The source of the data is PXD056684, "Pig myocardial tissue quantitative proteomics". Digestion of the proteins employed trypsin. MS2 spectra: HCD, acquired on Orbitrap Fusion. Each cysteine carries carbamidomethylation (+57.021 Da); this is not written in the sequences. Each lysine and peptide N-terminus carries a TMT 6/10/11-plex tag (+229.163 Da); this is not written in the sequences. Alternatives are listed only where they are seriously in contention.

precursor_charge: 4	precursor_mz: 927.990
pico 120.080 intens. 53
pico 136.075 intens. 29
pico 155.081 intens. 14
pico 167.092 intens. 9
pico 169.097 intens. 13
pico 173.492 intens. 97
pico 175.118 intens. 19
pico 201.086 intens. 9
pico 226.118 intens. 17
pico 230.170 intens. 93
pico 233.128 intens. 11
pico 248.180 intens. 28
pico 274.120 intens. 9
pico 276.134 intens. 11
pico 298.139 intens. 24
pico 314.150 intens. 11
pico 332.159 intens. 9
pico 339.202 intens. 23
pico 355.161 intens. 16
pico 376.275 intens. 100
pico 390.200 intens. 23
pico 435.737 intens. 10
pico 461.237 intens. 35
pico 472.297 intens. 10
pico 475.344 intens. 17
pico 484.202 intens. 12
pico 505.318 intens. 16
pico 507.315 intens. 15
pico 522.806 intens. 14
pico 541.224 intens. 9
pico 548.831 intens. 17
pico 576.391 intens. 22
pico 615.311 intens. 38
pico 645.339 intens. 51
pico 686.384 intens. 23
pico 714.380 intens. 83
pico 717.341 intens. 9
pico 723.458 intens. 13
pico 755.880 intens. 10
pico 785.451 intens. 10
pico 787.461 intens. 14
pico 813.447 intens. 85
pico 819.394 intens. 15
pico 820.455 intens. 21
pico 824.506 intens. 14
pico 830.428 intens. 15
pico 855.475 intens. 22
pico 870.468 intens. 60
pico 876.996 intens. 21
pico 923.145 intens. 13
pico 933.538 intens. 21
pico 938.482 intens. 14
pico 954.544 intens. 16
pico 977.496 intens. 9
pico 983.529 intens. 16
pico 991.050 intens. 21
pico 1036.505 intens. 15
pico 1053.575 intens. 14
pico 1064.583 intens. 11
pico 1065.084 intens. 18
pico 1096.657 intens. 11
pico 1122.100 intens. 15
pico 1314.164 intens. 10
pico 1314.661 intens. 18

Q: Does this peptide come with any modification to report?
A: No modification to report.

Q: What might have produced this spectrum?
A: CAPGVVGPAEADIDFDIIKNDNDTFTVK - 0.99

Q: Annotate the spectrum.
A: 376.28 is y1, 230.17 is cleaved tag, 813.45 is b6, 714.38 is b5, 870.47 is b7, 120.08 is F immonium, 615.31 is b4, 461.24 is b2, 298.14 is internal PAE, 390.20 is b1, 686.38 is a5, 576.39 is y3, 991.05 is y13++, 877.00 is y11++, 933.54 is y12++, 820.46 is y10++, 1065.08 is y14++ isotope, 475.34 is y2, 226.12 is internal APG, 355.16 is internal GPAE, 1122.10 is y15++, 1053.58 is y7, 155.08 is internal PG, 824.51 is y5, 723.46 is y4, 169.10 is internal AP, 484.20 is internal PAEAD, 1064.58 is y14++, 785.45 is a6, 201.09 is internal AE